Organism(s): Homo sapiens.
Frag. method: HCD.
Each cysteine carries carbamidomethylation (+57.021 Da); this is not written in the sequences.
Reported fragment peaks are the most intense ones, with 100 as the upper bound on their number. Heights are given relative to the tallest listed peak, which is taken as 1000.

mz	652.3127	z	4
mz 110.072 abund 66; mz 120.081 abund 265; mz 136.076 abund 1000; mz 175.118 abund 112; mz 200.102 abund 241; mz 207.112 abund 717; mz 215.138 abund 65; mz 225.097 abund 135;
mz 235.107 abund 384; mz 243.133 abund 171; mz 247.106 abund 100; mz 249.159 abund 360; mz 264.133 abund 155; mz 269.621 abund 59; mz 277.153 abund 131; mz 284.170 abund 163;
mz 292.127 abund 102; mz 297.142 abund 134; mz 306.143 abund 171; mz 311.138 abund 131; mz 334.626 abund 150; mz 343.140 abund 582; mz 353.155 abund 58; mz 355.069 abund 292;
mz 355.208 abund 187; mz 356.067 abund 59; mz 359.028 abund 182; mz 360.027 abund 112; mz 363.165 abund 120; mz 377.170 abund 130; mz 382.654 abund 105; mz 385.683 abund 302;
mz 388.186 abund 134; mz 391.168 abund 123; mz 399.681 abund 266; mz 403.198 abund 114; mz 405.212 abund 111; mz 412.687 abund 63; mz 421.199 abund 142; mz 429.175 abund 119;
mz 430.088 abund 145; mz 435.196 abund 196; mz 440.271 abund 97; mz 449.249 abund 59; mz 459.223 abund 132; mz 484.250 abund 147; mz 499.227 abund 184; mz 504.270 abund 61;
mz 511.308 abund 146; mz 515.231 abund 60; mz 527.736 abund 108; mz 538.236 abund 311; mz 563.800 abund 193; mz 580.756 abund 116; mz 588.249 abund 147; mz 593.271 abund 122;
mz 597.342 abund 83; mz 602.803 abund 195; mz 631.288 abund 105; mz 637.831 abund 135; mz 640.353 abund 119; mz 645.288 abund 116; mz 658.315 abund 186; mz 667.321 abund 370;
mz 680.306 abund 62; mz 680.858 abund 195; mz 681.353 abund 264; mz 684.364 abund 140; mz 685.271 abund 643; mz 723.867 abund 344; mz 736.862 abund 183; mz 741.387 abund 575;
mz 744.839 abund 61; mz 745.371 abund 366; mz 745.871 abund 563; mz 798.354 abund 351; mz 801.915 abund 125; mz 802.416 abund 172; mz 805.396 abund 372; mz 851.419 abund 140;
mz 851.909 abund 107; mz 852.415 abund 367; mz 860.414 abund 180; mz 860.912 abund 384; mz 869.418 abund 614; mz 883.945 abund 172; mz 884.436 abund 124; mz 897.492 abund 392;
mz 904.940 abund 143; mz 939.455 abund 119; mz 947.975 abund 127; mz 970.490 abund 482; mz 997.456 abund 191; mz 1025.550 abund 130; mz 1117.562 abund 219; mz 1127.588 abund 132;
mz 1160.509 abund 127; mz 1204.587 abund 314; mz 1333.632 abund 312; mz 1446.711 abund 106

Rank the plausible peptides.
SHQGQM[Oxidation]LAQYIESFTQGSIEAHK
Confidence in the match: confident, 99%

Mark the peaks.
immonium H at 110.072, immonium F at 120.081, immonium Y at 136.076, internal-AQ at 200.102, internal-SF-28 at 207.112, internal-IE-28 at 215.138, b2 at 225.097, internal-SF at 235.107, internal-IE at 243.133, internal-YI-28 at 249.159, internal-QY-28 at 264.133, b5^2+ at 269.621, internal-YI at 277.153, y2 at 284.170, internal-QY at 292.127, b6-17^2+ at 334.626, b6^2+ at 343.140, b3 at 353.155, y3 at 355.208, internal-AQY at 363.165, b7-17^2+ at 391.168, b7^2+ at 399.681, internal-QYI at 405.212, b8^2+ at 435.196, y4 at 484.250, b9^2+ at 499.227, b5 at 538.236, b10^2+ at 580.756, y11^2+ at 602.803, y12-18^2+ at 658.315, y12^2+ at 667.321, y6 at 684.364, b6 at 685.271, y13^2+ at 723.867, y7 at 741.387, b7 at 798.354, y14^2+ at 805.396, y8-17 at 852.415, y15-18^2+ at 860.414, y15-17^2+ at 860.912, y15^2+ at 869.418, y16^2+ at 904.940, y9 at 970.490, b9 at 997.456, y10 at 1117.562, b10 at 1160.509, y11 at 1204.587, y12 at 1333.632, y13 at 1446.711

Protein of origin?
Dipeptidyl peptidase 3 (DPP3, Q9NY33), residues 272 to 294.

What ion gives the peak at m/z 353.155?
m/z 353.155 is due to b3, that is, the first 3 residues (SHQ), charge 1+.

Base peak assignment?
m/z 136.076 is assigned as immonium Y, that is, the immonium ion of tyrosine.

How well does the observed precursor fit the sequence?
m/z calculated: 652.3131. Resulting error: -0.5 ppm.